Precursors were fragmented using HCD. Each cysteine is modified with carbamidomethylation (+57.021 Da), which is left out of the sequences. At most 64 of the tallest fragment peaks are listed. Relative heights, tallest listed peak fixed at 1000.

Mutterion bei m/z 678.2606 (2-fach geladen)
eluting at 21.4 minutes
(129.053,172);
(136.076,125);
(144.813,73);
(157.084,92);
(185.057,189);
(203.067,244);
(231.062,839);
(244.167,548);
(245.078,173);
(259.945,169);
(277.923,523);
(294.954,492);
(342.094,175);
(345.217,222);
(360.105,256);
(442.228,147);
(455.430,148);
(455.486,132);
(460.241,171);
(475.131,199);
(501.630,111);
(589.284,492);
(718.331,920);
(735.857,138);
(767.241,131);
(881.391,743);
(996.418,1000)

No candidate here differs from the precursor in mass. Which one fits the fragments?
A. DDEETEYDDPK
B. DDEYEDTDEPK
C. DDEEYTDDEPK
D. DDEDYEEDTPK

DDEDYEEDTPK, labeled D.

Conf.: 99%
Annotation:
136.076	immonium Y
203.067	a2
231.062	b2
244.167	y2
245.078	internal DE
342.094	b3-18
345.217	y3
360.105	b3
442.228	y4-18
460.241	y4
475.131	b4
589.284	y5
718.331	y6
767.241	b6
881.391	y7
996.418	y8